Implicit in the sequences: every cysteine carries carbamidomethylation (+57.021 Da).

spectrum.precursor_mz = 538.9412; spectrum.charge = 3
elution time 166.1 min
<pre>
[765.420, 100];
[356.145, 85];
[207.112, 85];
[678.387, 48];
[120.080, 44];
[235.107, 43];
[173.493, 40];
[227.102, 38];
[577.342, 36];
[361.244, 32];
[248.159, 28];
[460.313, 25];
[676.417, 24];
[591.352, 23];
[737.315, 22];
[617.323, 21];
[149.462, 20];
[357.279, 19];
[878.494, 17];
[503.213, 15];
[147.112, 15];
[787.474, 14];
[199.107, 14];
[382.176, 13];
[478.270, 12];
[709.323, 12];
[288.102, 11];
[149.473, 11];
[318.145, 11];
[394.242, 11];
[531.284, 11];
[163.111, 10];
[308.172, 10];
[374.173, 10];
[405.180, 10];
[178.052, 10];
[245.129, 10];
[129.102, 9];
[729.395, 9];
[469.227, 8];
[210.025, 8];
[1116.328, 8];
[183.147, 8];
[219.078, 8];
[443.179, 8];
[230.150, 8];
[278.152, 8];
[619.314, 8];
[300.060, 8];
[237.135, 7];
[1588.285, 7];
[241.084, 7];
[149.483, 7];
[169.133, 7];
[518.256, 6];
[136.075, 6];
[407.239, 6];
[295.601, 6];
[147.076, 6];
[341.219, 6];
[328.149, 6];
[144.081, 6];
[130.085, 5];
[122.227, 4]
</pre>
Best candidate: SFFPEEISSMVLTK
Posterior probability: 0.98
Could also be: none close
Formula: C74H115N15O23S; Calculated mass: 1613.8011 Da; Precursor mass error: +0.4 ppm; Intensity explained: 66%; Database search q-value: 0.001; Order not shown by the fragments: S1-F2, P4-E6
What each peak is: {"y1": 147.11, "y2": 248.16, "y3": 361.24, "y4": 460.31, "y5": 591.35, "y6": 678.39, "y7": 765.42, "y8": 878.49, "y11++": 617.32, "b2": 235.11, "b3": 382.18, "b6": 737.32, "y1-H2O": 129.10, "y1-NH3": 130.09, "y2-H2O": 230.15, "a2": 207.11, "a6": 709.32, "int. PE-CO": 199.11, "int. SM": 219.08, "int. PE": 227.10, "int. FP": 245.13, "int. SMV": 318.15, "int. PEE": 356.15, "int. FPE": 374.17, "int. SSMV": 405.18, "int. PEEI": 469.23, "int. FPEE": 503.21, "imm(F)": 120.08}

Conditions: The sample was prepared from Mus musculus. Peptides were produced with trypsin as the protease. Recorded with HCD fragmentation (instrument: Orbitrap Fusion Lumos).